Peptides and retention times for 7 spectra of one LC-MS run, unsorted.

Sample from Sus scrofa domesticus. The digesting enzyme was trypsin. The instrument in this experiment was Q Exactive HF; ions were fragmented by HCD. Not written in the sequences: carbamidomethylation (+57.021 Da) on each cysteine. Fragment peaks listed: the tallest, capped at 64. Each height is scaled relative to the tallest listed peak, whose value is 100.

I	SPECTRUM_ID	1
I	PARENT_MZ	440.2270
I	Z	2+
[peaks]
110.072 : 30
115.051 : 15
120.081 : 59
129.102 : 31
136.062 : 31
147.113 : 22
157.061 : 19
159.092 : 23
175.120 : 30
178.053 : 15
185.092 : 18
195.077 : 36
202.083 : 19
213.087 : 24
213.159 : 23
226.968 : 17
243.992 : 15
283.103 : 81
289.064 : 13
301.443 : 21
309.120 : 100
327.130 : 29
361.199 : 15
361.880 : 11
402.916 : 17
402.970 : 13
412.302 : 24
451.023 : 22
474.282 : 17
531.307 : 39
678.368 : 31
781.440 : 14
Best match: SNFGIWR
Conf.: 99%
What each peak is: 120.081 -> immonium F, 159.092 -> immonium W, 175.120 -> y1, 202.083 -> b2, 361.199 -> y2, 474.282 -> y3, 531.307 -> y4, 678.368 -> y5
RT (min): 85.2

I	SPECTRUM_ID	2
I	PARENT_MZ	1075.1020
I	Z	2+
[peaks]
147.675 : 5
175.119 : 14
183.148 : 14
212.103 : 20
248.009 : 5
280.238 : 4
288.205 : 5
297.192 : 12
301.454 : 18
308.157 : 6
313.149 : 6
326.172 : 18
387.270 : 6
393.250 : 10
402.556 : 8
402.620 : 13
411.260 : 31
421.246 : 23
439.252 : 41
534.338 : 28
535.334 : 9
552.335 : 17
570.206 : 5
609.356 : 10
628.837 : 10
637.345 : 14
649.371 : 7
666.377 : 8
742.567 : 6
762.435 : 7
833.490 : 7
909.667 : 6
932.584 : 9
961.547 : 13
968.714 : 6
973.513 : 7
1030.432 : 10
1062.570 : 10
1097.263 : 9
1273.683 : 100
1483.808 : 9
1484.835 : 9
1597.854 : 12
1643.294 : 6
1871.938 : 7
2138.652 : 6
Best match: [-17.0265]-QLTLLGGPIPNTGAALDFVLR
Conf.: 99%
What each peak is: 175.119 -> y1, 212.103 -> internal-PN, 288.205 -> y2, 308.157 -> b3-H2O, 313.149 -> internal-PNT, 326.172 -> b3, 387.270 -> y3, 411.260 -> a4, 421.246 -> b4-H2O, 439.252 -> b4, 534.338 -> y4, 552.335 -> b5, 609.356 -> b6, 628.837 -> y12-NH3(2+), 637.345 -> y12(2+), 649.371 -> y5, 666.377 -> b7, 833.490 -> y7, 961.547 -> y9, 1273.683 -> y12, 1483.808 -> y14, 1597.854 -> y16
RT (min): 185.1

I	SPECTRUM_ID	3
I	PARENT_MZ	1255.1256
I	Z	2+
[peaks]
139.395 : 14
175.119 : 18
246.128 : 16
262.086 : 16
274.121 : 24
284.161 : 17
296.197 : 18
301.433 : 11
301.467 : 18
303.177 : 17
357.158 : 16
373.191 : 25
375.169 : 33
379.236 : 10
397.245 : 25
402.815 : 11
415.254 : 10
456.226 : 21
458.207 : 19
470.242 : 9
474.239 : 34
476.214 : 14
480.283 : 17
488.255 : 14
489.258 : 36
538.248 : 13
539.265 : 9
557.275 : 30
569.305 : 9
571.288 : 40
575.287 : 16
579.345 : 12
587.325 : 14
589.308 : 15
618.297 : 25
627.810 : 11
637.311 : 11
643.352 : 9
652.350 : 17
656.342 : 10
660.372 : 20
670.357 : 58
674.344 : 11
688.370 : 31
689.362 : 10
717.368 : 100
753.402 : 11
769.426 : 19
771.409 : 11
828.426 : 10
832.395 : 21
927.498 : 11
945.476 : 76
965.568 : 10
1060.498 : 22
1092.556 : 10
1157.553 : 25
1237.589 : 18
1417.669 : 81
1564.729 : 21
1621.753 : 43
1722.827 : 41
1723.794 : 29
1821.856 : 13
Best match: VTLTCLVTGFYPPDIDVEWQR
Conf.: 99%
What each peak is: 175.119 -> y1, 246.128 -> internal-CL-CO, 262.086 -> internal-TC, 274.121 -> internal-CL, 296.197 -> b3-H2O, 303.177 -> y2, 357.158 -> internal-LTC-H2O, 373.191 -> internal-CLV, 375.169 -> internal-LTC, 397.245 -> b4-H2O, 415.254 -> b4, 474.239 -> internal-TCLV, 476.214 -> internal-TLTC, 488.255 -> internal-LTCL, 489.258 -> y3, 538.248 -> internal-PPDID, 557.275 -> b5-H2O, 575.287 -> b5, 618.297 -> y4, 627.810 -> y10(2+), 660.372 -> a6, 670.357 -> b6-H2O, 688.370 -> b6, 717.368 -> y5, 769.426 -> b7-H2O, 832.395 -> y6, 927.498 -> b9-H2O, 945.476 -> y7, 1060.498 -> y8, 1092.556 -> b10, 1157.553 -> y9, 1237.589 -> y10-NH3, 1417.669 -> y11, 1564.729 -> y12, 1621.753 -> y13, 1722.827 -> y14, 1821.856 -> y15
RT (min): 174.7

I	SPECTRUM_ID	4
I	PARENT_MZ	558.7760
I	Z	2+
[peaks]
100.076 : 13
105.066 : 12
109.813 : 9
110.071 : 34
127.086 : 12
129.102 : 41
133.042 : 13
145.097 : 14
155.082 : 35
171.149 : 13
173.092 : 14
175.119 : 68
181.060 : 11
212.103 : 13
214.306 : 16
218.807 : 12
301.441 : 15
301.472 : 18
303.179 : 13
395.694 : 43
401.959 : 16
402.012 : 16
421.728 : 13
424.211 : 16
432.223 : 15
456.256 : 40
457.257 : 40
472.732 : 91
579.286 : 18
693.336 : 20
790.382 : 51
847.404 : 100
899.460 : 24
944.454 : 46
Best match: ATPGPNFQER
Conf.: 99%
What each peak is: 145.097 -> a2, 155.082 -> b2-H2O, 173.092 -> b2, 175.119 -> y1, 212.103 -> internal-PN, 395.694 -> y6(2+), 432.223 -> y3, 472.732 -> y8(2+), 579.286 -> y4, 693.336 -> y5, 790.382 -> y6, 847.404 -> y7, 944.454 -> y8
RT (min): 50.9

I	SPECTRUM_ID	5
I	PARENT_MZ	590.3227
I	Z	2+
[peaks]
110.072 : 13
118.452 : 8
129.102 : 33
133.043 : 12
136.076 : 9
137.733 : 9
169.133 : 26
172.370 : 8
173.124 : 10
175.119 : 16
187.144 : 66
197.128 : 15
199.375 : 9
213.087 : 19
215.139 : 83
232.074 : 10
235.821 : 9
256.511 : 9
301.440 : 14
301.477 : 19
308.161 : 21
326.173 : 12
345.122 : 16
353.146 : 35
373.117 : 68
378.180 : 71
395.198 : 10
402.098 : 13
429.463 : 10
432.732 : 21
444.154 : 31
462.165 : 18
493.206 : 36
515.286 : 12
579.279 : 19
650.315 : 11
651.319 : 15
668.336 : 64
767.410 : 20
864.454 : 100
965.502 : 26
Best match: TLTPVSTAYAR
Conf.: 99%
What each peak is: 136.076 -> immonium Y, 175.119 -> y1, 187.144 -> a2, 197.128 -> b2-H2O, 215.139 -> b2, 432.732 -> y8(2+), 668.336 -> y6, 767.410 -> y7, 864.454 -> y8, 965.502 -> y9
RT (min): 66.3

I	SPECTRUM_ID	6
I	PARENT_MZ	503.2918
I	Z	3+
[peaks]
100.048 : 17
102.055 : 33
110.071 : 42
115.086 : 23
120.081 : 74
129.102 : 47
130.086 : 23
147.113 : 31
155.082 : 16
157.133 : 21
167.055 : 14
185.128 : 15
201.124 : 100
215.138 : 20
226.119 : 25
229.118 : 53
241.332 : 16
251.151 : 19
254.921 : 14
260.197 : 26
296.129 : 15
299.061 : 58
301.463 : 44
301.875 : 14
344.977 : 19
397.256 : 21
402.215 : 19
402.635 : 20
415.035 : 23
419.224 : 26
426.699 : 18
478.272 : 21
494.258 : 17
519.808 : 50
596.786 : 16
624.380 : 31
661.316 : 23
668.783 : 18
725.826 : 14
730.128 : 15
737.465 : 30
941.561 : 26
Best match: VEIAGPGFINIHLK
Conf.: 99%
What each peak is: 102.055 -> immonium E, 110.071 -> immonium H, 120.081 -> immonium F, 129.102 -> y1-H2O, 130.086 -> y1-NH3, 147.113 -> y1, 155.082 -> internal-GP, 157.133 -> internal-IA-CO, 185.128 -> internal-IA, 201.124 -> a2, 226.119 -> internal-AGP, 229.118 -> b2, 251.151 -> internal-IH, 260.197 -> y2, 397.256 -> y3, 519.808 -> y9(2+), 624.380 -> y5, 737.465 -> y6, 941.561 -> y8
RT (min): 107.3

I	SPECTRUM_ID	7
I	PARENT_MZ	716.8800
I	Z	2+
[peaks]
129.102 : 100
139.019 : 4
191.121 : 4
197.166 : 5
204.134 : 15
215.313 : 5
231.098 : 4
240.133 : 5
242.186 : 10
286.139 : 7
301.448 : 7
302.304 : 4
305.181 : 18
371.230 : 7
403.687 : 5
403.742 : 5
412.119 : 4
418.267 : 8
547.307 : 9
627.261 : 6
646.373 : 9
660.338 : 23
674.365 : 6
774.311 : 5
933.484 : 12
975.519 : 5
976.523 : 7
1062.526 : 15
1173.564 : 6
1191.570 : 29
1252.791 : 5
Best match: IKEEGTEVELTGK
Conf.: 99%
What each peak is: 129.102 -> y1-H2O, 204.134 -> y2, 231.098 -> internal-TE, 242.186 -> b2, 305.181 -> y3, 371.230 -> b3, 418.267 -> y4, 547.307 -> y5, 646.373 -> y6, 660.338 -> y12(2+), 933.484 -> y9, 1062.526 -> y10, 1173.564 -> y11-H2O, 1191.570 -> y11
RT (min): 51.5